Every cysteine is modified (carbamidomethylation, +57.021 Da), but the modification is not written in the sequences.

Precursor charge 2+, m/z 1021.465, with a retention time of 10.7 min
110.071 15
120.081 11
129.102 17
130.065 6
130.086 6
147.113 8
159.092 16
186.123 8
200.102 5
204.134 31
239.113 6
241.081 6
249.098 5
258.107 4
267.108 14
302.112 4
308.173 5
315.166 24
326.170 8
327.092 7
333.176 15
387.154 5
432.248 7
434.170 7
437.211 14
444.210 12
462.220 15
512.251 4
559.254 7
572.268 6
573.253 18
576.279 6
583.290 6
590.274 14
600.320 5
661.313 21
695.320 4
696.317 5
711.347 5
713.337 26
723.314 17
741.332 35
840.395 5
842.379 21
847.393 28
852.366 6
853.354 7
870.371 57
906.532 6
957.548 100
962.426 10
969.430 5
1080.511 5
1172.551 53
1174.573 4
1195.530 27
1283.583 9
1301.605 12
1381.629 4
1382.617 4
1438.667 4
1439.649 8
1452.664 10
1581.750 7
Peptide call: FGNDGLHEPLDWAQEEGK
Match confidence: 99%
Other possibilities: n/a
Modified residues: none
Molecular formula: C90H128N24O31
Calculated monoisotopic mass: 2040.9177 Da
Bonds covered: 12 of 17
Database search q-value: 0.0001
Order taken from the database: F1-D4, G5-L6, P9-L10
Matched peaks: 110.071 [H immonium], 120.081 [F immonium], 129.102 [y1-18], 130.086 [y1-17], 147.113 [y1], 159.092 [W immonium], 186.123 [y2-18], 200.102 [int AQ], 204.134 [y2], 239.113 [int HE-28], 249.098 [int HE-18], 258.107 [int QE], 267.108 [int HE], 302.112 [b3-17], 308.173 [int GLH], 315.166 [y3-18], 326.170 [int PLD], 333.176 [y3], 387.154 [int QEE], 434.170 [b4], 437.211 [int GLHE], 444.210 [y4-18], 462.220 [y4], 512.251 [int PLDW], 572.268 [y5-18], 573.253 [y5-17], 583.290 [int PLDWA], 590.274 [y5], 661.313 [y6], 711.347 [int PLDWAQ], 713.337 [a7], 723.314 [b7-18], 741.332 [b7], 842.379 [a8], 847.393 [y7], 852.366 [b8-18], 853.354 [b8-17], 870.371 [b8], 962.426 [y8], 1080.511 [b10], 1172.551 [y10], 1195.530 [b11], 1283.583 [y11-18], 1301.605 [y11], 1381.629 [b12], 1438.667 [y12], 1452.664 [b13]

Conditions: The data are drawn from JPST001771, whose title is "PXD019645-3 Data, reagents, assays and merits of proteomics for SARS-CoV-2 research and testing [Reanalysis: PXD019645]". Sample details: material: cells. Digestion protease: trypsin. Instrument: Orbitrap Fusion Lumos.